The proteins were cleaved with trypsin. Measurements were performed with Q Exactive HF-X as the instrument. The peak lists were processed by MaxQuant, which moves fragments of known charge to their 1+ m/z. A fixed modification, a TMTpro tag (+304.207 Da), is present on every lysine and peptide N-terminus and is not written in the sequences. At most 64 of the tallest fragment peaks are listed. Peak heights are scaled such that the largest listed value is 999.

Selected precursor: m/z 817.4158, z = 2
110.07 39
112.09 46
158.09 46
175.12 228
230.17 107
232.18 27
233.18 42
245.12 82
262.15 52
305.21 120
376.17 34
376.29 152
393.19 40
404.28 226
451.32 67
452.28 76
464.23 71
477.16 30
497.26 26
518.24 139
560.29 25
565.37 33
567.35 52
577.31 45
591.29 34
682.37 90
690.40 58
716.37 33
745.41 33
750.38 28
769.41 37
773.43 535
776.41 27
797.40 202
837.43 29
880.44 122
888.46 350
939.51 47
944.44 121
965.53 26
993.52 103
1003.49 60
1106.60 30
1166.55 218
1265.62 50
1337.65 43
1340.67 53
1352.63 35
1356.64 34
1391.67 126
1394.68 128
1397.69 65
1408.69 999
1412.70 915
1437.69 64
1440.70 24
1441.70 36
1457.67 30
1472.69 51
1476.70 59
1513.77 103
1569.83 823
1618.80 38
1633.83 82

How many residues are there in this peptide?
Peptide length = 11 residues.

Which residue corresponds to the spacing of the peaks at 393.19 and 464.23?
The match is alanine (A): gap 71.04, residue mass 71.04.

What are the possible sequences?
VYDDM(ox)ILAMSR
Conf.: very high, 99%

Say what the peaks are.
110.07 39 ?
112.09 46 R-NH3 immonium
158.09 46 y1-NH3
175.12 228 y1
230.17 107 ?
232.18 27 ?
233.18 42 ?
245.12 82 y2-NH3
262.15 52 y2
305.21 120 intact tag
376.17 34 y3-NH3
376.29 152 a1
393.19 40 y3
404.28 226 b1
451.32 67 ?
452.28 76 ?
464.23 71 y4
477.16 30 ?
497.26 26 ?
518.24 139 ?
560.29 25 y5-NH3
565.37 33 ?
567.35 52 b2
577.31 45 y5
591.29 34 ?
682.37 90 b3
690.40 58 y6
716.37 33 ?
745.41 33 ?
750.38 28 ?
769.41 37 a4
773.43 535 y7-CH4SO
776.41 27 ?
797.40 202 b4
837.43 29 y7
880.44 122 b5-CH4SO
888.46 350 y8-CH4SO
939.51 47 ?
944.44 121 b5
965.53 26 ?
993.52 103 b6-CH4SO
1003.49 60 y9-CH4SO
1106.60 30 b7-CH4SO
1166.55 218 y10-CH4SO
1265.62 50 ?
1337.65 43 ?
1340.67 53 ?
1352.63 35 ?
1356.64 34 ?
1391.67 126 ?
1394.68 128 ?
1397.69 65 ?
1408.69 999 ?
1412.70 915 ?
1437.69 64 ?
1440.70 24 ?
1441.70 36 b10-H2O
1457.67 30 ?
1472.69 51 ?
1476.70 59 ?
1513.77 103 ?
1569.83 823 ?
1618.80 38 ?
1633.83 82 prec

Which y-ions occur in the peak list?
y1, y2, y3, y4, y5, y6 and y7.

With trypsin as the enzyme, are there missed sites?
No missed sites.

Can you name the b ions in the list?
b1, b2, b3, b4 and b5.